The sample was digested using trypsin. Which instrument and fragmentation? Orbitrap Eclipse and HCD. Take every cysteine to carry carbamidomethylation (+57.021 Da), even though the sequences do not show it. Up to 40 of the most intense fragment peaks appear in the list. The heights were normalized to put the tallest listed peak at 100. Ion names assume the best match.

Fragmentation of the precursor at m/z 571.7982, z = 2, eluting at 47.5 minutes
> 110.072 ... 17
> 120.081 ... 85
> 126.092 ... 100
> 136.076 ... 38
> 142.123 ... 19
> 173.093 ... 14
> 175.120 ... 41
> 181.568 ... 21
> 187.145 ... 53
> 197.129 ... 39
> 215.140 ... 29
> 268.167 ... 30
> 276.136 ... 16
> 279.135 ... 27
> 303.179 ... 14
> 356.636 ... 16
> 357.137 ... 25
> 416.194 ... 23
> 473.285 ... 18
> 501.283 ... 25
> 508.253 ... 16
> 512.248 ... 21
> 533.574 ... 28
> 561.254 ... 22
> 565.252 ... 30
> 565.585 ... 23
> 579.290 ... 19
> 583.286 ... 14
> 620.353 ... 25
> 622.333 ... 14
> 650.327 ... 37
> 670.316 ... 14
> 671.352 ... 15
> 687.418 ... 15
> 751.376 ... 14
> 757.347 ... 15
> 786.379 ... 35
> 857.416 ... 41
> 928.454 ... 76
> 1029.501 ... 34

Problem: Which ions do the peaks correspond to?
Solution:
y2 +PY 279.135
y3 +H 416.194
y6 +ALA 671.352
y7 +D 786.379
y8 +A 857.416
y9 +A 928.454
y10 +T 1029.501
b2 +IT 215.140
b2-H2O 197.129
b3-H2O 268.167
a2 187.145
imm(H) 110.072
imm(Y) 136.076

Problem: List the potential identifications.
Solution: ITAADALAHPY
Posterior probability: 99%

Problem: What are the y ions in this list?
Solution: y2, y3, y6, y7, y8, y9 and y10.

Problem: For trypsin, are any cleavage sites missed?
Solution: No site was missed.